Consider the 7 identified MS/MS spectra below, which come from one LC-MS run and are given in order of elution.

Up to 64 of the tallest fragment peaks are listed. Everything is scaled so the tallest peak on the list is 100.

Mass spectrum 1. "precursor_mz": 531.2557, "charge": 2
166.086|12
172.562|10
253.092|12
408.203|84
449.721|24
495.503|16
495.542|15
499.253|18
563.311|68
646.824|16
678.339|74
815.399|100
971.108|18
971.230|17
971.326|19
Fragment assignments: 563.311 y5; 678.339 y6; 815.399 y7; 408.203 y7 2+; 499.253 parent-CH4SO 2+; 253.092 HD internal
Proposed peptides:
1) VM[Oxidation]HDISSTR, 90%
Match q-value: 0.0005
Neutral mass: 1060.497 Da

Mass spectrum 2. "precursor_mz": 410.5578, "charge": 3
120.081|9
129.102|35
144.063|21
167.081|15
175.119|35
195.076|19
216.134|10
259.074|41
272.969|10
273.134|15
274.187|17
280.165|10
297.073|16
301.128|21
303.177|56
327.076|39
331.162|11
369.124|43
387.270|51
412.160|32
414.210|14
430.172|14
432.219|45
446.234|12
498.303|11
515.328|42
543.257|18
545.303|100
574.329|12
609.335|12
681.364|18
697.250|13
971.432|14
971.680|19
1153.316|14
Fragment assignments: 175.119 y1; 274.187 y2; 387.270 y3; 515.328 y4; 216.134 b2; 331.162 b3; 498.303 y4-NH3
Proposed peptides:
1) SKDQQQQIVR, 99%
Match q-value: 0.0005
Neutral mass: 1228.652 Da

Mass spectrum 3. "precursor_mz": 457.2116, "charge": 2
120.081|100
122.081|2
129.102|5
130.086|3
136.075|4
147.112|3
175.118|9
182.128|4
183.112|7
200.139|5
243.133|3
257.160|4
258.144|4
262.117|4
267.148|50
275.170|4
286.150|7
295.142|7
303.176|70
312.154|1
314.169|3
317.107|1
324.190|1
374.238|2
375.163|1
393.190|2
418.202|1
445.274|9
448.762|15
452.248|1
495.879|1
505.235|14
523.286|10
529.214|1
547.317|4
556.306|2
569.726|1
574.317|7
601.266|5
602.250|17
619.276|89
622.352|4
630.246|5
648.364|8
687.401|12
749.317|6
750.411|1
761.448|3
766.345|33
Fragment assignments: 175.118 y1; 303.176 y2; 418.202 y3; 505.235 y4; 619.276 y5; 766.345 y6; 295.142 b2; 286.150 y2-NH3; 601.266 y5-H2O; 602.250 y5-NH3; 749.317 y6-NH3; 375.163 y6-NH3 2+; 267.148 a2; 262.117 FN internal; 317.107 NSD internal; 120.081 imm(F)
Proposed peptides:
1) FFNSDQR, 99%
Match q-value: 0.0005
Neutral mass: 912.409 Da
Further peaks fit a co-eluting peptide: QVLEAVQK [z=2] - 147.112 y1; 275.170 y2; 374.238 y3; 445.274 y4; 574.317 y5; 687.401 y6

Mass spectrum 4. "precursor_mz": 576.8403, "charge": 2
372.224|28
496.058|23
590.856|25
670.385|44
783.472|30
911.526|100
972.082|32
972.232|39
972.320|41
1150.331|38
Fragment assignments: 372.224 y3; 670.385 y6; 783.472 y7; 911.526 y8
Proposed peptides:
1) IQQIAQVPQK, 90%
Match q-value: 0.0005
Neutral mass: 1151.666 Da

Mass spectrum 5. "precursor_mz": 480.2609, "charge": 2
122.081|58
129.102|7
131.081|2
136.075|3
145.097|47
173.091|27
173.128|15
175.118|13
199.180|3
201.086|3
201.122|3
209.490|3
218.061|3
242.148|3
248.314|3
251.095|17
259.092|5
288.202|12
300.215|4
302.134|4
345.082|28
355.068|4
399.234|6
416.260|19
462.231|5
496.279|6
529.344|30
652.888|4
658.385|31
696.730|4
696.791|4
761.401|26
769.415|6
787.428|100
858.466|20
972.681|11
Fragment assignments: 175.118 y1; 288.202 y2; 416.260 y3; 529.344 y4; 658.385 y5; 787.428 y6; 858.466 y7; 173.091 b2; 302.134 b3; 399.234 y3-NH3; 769.415 y6-H2O; 145.097 a2; 201.086 AE internal; 242.148 LQ internal; 259.092 EE internal
Proposed peptides:
1) TAEELQLR, 99%
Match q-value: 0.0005
Neutral mass: 958.507 Da

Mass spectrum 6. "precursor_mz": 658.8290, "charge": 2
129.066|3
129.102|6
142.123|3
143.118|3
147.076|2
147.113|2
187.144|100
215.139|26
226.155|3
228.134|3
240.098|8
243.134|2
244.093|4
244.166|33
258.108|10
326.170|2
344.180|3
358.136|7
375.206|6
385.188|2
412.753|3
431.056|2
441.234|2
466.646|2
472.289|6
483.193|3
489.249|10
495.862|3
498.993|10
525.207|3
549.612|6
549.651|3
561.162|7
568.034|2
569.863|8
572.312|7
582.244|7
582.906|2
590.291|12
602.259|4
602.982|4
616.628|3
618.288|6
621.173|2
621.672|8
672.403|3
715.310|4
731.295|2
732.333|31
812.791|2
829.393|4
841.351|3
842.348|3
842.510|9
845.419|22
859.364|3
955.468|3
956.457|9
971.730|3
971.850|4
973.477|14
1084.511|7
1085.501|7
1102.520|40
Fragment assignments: 147.113 y1; 244.166 y2; 375.206 y3; 489.249 y4; 618.288 y5; 732.333 y6; 845.419 y7; 973.477 y8; 1102.520 y9; 215.139 b2; 344.180 b3; 129.102 y1-H2O; 226.155 y2-H2O; 715.310 y6-NH3; 955.468 y8-H2O; 956.457 y8-NH3; 1084.511 y9-H2O; 1085.501 y9-NH3; 326.170 b3-H2O; 187.144 a2; 228.134 LN internal; 240.098 EQ-H2O internal; 243.134 IE internal; 244.093 NE internal; 258.108 EQ internal; 358.136 NEN internal
Proposed peptides:
1) TIEQLNENMPK, 99%
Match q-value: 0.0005
Neutral mass: 1315.643 Da

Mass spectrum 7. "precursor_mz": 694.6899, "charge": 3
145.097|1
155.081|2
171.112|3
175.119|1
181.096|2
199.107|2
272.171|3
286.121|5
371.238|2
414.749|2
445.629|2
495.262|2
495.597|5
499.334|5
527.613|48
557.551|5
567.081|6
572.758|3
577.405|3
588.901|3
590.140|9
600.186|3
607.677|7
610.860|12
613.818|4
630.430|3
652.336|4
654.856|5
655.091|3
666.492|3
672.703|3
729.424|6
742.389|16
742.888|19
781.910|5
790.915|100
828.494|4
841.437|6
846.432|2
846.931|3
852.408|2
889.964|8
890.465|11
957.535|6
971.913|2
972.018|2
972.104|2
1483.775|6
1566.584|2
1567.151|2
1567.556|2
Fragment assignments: 175.119 y1; 272.171 y2; 371.238 y3; 499.334 y4; 729.424 y6; 828.494 y7; 414.749 y7 2+; 957.535 y8; 1483.775 y13; 742.389 y13 2+; 790.915 y14 2+; 841.437 y15 2+; 889.964 y16 2+; 781.910 y14-H2O 2+; 155.081 b2-H2O; 286.121 b3-H2O; 145.097 a2; 171.112 PT-CO internal; 181.096 PT-H2O internal; 199.107 PT internal; 742.888 y13 2+ 13C; 890.465 y16 2+ 13C
Proposed peptides:
1) ATMPTPPSENVEVTEKVPR, 99%
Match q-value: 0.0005
Neutral mass: 2081.048 Da

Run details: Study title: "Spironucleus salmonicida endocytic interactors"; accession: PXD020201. Species: Spironucleus salmonicida. The study looks at the endocytic system of Giardia lamblia and related metamonads, including clathrin heavy chain (CHC) and light chain across lineages. For Spironucleus salmonicida, HA-tagged CHC interactors were identified by native (non-cross-linked) co-immunoprecipitation, with co-IPs from non-transgenic wild-type parasites as controls. Native anti-HA co-immunoprecipitation from wild-type and HA-CHC transgenic S. salmonicida trophozoites without cross-linking; SDS-PAGE, Instant blue staining, in-gel trypsin digestion; label-free LC-MS/MS on Orbitrap Fusion Lumos; Scaffold spectral-count filtering. Recorded for this sample: extract: native anti-HA co-immunoprecipitation eluate. Digest: trypsin. Note that the instrument was Orbitrap Fusion Lumos.